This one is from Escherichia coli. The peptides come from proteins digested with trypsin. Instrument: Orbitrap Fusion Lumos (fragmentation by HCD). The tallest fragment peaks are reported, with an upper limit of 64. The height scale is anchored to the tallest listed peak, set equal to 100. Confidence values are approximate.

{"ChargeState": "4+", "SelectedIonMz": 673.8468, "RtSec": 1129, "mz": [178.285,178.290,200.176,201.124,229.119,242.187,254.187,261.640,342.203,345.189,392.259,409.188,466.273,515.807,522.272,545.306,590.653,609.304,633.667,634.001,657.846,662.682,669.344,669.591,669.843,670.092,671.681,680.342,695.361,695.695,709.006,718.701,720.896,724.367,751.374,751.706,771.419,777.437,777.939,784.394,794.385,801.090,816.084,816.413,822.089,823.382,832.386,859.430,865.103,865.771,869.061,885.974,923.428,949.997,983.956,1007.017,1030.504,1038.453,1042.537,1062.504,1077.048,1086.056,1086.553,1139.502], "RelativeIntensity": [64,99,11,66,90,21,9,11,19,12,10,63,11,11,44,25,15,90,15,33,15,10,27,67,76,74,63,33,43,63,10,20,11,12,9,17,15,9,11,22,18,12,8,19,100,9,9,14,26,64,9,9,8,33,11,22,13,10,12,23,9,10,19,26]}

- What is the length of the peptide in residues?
  Residue count: 23.

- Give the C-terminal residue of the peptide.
  Arginine (R).

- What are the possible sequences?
  VEIVKPQHVIC[Carbamidomethyl]HLTDENASISM[Oxidation]R [99%]

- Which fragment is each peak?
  [(822.09, "y21 3+"), (229.12, "b2"), (609.30, "y5"), (669.84, "precursor-NH3 4+ isotope"), (670.09, "precursor-NH3 4+ 2nd isotope"), (669.59, "precursor-NH3 4+"), (201.12, "a2"), (409.19, "y3"), (671.68, "b17 3+"), (695.70, "b18 3+ isotope"), (522.27, "y4"), (695.36, "b18 3+"), (950.00, "b16 2+"), (680.34, "y6"), (634.00, "b16 3+ isotope"), (669.34, "precursor-H2O 4+"), (865.10, "y22 3+"), (1139.50, "y10"), (545.31, "y5-CH4SO"), (1062.50, "y18 2+"), (1007.02, "b17 2+"), (784.39, "y20 3+"), (342.20, "b3"), (1086.55, "b19 2+ isotope"), (794.39, "y7"), (751.71, "y19 3+ isotope"), (657.85, "precursor-CH4SO 4+"), (590.65, "b15 3+"), (633.67, "b16 3+"), (859.43, "y8-CH4SO"), (1030.50, "y18-CH4SO 2+"), (724.37, "b19 3+"), (1042.54, "b18 2+"), (345.19, "y3-CH4SO"), (777.94, "b13 2+ isotope"), (466.27, "b8 2+"), (261.64, "y4 2+"), (515.81, "b9 2+"), (720.90, "b12 2+"), (1086.06, "b19 2+"), (1038.45, "y9"), (777.44, "b13 2+"), (751.37, "y19 3+"), (1077.05, "b19-H2O 2+"), (923.43, "y8")]